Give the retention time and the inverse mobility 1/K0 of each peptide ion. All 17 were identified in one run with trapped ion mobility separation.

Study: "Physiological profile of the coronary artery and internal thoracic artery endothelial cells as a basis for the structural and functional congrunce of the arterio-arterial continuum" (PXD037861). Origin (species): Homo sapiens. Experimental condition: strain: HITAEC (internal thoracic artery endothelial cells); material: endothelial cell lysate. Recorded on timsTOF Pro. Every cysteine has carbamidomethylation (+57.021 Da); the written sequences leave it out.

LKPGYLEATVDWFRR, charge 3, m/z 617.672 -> 1/K0 0.934, RT 31.5 min
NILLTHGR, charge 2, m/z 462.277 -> 1/K0 0.853, RT 11.4 min
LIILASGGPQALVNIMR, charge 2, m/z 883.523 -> 1/K0 1.132, RT 41.1 min
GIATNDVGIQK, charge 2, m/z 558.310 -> 1/K0 0.898, RT 13.2 min
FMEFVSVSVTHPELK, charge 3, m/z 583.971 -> 1/K0 0.910, RT 30.2 min
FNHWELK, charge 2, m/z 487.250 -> 1/K0 0.866, RT 15.8 min
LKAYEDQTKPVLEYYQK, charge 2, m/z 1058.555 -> 1/K0 1.211, RT 19.2 min
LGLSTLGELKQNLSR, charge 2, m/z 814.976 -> 1/K0 1.157, RT 29.7 min
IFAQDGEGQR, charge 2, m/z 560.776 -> 1/K0 0.883, RT 10.1 min
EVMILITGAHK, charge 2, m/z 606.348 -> 1/K0 0.979, RT 21.8 min
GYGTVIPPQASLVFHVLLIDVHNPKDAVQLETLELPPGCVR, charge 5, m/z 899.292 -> 1/K0 1.099, RT 46.6 min
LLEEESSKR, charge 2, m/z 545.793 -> 1/K0 0.903, RT 7.8 min
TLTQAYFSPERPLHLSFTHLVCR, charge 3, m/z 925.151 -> 1/K0 1.078, RT 31.2 min
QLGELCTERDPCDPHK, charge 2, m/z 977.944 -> 1/K0 1.161, RT 12.8 min
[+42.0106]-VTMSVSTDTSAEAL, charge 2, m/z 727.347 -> 1/K0 1.054, RT 23.4 min
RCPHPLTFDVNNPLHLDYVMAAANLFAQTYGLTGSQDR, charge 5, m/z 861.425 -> 1/K0 1.162, RT 46.6 min
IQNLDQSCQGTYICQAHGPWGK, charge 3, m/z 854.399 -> 1/K0 0.998, RT 22.7 min